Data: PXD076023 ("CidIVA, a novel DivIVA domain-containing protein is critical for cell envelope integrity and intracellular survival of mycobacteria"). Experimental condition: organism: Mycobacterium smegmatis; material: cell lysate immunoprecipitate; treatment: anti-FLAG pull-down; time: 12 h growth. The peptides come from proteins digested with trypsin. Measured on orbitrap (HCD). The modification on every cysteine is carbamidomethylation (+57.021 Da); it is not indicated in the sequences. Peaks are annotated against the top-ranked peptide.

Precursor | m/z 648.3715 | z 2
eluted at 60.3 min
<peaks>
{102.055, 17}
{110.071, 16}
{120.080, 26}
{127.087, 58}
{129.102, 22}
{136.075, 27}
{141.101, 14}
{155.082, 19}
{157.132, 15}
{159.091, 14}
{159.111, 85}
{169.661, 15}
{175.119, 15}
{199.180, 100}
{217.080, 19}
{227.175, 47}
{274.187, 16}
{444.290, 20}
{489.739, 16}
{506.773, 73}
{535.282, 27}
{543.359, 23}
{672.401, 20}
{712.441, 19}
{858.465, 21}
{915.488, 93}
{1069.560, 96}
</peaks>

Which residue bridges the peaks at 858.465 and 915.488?
The gap is 57.023, which matches glycine (G), residue mass 57.021.

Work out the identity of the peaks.
y1+ at 175.12; y2+ at 274.19; y4+ at 444.29; y5+ at 543.36; y6+ at 672.40; y8+ at 858.47; y9+ at 915.49; y10++ at 506.77; y11+ at 1069.56; y11++ at 535.28; b2+ at 227.18; a2+ at 199.18; internal-GP-CO at 127.09; internal-GP at 155.08; imm(E) at 102.06

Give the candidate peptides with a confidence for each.
LIGPGGEQ(deam)VGIVR (99%)

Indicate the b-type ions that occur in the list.
b2.

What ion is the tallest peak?
The peak at m/z 199.180 is assigned to a2+, which represents the first 2 residues (LI), charge 1+, minus CO.